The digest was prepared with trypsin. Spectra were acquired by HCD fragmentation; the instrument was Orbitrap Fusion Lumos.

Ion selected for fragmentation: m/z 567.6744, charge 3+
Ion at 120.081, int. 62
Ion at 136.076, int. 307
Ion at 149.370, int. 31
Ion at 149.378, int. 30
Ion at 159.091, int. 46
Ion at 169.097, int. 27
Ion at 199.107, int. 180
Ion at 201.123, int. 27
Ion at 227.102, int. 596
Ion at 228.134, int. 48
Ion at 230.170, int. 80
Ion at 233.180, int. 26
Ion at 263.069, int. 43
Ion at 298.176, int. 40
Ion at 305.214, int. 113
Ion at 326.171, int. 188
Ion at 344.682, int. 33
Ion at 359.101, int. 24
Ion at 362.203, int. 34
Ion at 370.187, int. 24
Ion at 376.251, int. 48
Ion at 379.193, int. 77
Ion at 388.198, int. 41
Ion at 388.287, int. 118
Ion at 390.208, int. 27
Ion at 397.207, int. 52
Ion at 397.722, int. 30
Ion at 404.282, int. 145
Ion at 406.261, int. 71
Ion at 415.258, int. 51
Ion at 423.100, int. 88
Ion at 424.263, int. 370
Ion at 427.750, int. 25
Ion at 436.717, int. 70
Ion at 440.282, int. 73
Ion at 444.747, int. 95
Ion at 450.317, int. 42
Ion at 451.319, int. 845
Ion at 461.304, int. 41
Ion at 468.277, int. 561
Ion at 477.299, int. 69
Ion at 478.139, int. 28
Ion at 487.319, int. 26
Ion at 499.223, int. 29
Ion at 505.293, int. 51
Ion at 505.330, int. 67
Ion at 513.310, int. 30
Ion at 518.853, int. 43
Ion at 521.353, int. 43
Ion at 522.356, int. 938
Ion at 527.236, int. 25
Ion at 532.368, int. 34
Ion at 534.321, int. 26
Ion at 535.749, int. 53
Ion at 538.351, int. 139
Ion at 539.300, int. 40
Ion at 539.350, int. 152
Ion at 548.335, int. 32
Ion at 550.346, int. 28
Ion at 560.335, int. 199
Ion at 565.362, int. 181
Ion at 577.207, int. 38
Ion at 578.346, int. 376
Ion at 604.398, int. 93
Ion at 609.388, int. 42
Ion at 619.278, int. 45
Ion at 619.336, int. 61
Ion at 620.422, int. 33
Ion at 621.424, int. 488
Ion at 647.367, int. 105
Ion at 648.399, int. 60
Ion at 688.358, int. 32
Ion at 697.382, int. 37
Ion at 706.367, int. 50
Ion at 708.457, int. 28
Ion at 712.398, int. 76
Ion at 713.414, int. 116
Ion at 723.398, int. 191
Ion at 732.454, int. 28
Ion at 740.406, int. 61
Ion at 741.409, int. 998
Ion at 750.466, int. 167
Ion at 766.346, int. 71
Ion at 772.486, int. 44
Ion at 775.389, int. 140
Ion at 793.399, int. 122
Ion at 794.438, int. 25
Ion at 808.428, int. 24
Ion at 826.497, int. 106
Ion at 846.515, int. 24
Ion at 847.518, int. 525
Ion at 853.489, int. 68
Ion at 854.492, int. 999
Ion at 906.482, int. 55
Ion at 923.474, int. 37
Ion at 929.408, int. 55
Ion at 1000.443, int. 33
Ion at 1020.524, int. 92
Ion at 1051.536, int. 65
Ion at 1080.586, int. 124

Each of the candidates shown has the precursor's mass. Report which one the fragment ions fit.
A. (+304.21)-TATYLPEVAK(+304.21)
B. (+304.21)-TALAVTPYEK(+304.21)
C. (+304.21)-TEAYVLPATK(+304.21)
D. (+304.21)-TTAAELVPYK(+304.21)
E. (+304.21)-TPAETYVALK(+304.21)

Result: A, (+304.21)-TATYLPEVAK(+304.21).

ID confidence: confident, 99%
Labelled peaks:
* 136.076 = imm. Y
* 199.107 = int. PE-CO
* 227.102 = int. PE
* 305.214 = intact tag
* 326.171 = int. PEV
* 397.207 = int. PEVA
* 406.261 = b(1)
* 415.258 = y(5)-H2O++
* 424.263 = y(5)++
* 451.319 = y(1)
* 477.299 = b(2)
* 505.330 = y(2)-NH3
* 522.356 = y(2)
* 550.346 = a(3)
* 560.335 = b(3)-H2O
* 578.346 = b(3)
* 604.398 = y(3)-NH3
* 621.424 = y(3)
* 713.414 = a(4)
* 723.398 = b(4)-H2O
* 732.454 = y(4)-H2O
* 741.409 = b(4)
* 750.466 = y(4)
* 826.497 = a(5)
* 847.518 = y(5)
* 854.492 = b(5)
* 1080.586 = b(7)